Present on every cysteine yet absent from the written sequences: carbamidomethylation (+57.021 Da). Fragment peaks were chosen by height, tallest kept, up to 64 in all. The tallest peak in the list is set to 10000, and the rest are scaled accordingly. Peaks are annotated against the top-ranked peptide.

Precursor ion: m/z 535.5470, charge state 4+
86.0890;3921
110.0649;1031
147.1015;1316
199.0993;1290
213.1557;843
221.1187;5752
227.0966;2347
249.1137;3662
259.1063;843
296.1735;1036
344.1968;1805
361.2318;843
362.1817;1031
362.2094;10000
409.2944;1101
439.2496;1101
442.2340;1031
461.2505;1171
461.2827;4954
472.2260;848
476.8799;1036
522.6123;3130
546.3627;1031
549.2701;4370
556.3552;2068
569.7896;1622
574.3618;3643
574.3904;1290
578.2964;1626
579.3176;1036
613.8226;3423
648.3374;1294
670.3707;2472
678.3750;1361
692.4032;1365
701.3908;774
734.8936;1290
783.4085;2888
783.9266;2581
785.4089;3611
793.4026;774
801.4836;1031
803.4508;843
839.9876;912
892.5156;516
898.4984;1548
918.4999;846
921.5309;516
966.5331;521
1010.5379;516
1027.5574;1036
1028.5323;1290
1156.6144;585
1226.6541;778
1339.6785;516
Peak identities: y4+ (549.27) | y5+ (648.34) | y6+ (785.41) | y7+ (898.50) | y8+ (1027.56) | y9++ (578.30) | y10+ (1226.65) | y10++ (613.82) | y11+ (1339.68) | y11++ (670.37) | y12++ (734.89) | y13++ (783.41) | y13+++ (522.61) | y14++ (839.99) | b2+ (249.11) | b3+ (362.21) | b4+ (461.28) | b5+ (574.36) | y9-NH3++ (569.79) | y17-H2O++ (1010.54) | b3-H2O+ (344.20) | b5-H2O+ (556.36) | b9-H2O+ (966.53) | ELAQ internal (442.23)
Shortlist: {"TFLVIPELAQELHVWTDK": 0.99}
PTMs: none
Molecular formula: C101H155N23O28
Mass error: +8.3 ppm
Share of listed intensity explained: 59%
Bonds covered: 13 of 17
Protein: Cytosolic purine 5'-nucleotidase (NT5C2, P49902)
Taxon: Homo sapiens
Stretches of unproven order: T1-F2, W15-K18

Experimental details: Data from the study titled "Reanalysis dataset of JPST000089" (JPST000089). Sample organism: Homo sapiens. Recorded for this sample: strain: TIG-120; material: dermal fibroblast cells. The digest was prepared with trypsin. Spectra were acquired on TripleTOF 5600.